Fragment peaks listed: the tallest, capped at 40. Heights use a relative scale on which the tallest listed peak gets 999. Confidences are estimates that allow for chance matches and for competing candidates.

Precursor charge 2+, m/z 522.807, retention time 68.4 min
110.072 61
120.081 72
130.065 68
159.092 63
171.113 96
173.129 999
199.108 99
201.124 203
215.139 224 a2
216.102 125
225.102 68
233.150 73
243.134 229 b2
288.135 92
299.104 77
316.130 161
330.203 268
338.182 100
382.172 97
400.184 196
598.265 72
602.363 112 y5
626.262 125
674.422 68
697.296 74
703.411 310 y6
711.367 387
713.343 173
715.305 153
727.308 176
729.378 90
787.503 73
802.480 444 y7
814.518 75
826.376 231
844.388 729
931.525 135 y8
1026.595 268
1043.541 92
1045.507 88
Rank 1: LEVTNTIRV [99%]
Molecular formula: C45H81N13O15
Bonds covered: 4 of 8
Neutral mass: 1043.599 Da
Order not fixed by the main ion series: N5-V9

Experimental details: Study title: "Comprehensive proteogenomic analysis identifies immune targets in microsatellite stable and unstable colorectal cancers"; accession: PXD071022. The sample was sourced from Homo sapiens. Conditions of this sample: material: primary tumor tissue (large intestine); clinical group: mucinous adenocarcinoma; extract: HLA class I peptides (W6/32 immunoprecipitation). No enzymatic digestion preceded the measurement of these peptides. Data acquired on Orbitrap Ascend.